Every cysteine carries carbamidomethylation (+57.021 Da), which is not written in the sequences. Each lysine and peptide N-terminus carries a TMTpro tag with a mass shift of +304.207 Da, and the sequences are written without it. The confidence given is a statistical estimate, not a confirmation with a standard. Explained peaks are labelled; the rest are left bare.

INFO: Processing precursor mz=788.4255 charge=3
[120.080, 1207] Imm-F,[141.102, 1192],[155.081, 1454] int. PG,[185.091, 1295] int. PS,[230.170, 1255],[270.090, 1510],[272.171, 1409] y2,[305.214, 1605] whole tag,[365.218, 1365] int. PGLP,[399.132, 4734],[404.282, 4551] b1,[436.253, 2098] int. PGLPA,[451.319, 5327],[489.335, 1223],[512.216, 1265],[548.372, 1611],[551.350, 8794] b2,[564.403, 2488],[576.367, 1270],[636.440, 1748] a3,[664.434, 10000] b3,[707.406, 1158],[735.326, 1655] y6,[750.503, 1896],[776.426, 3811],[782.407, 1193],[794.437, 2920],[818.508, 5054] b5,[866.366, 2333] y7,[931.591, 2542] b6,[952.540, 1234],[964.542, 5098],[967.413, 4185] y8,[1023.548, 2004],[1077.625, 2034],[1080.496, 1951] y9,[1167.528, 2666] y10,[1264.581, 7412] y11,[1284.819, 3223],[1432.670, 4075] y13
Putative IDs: {"VFIPGLPAPSLTMSNMMPR": "99%"}
Calculated monoisotopic mass: 2362.2536 Da; Explained intensity: 59%; Bond coverage: 12 of 18; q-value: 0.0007; Source protein: Anaphase-promoting complex subunit 1 (Anapc1, P53995); Order taken from the database: P4-G5, P7-A8, S14-M17, P18-R19

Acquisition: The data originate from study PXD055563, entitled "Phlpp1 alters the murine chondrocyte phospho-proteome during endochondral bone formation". Species sampled: Mus musculus. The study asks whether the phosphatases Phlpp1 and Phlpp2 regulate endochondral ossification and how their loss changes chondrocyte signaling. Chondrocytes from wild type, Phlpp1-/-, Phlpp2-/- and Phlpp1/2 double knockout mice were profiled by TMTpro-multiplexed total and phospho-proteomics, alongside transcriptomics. The protease here was trypsin. The experiment used Orbitrap Fusion Lumos as its mass spectrometer.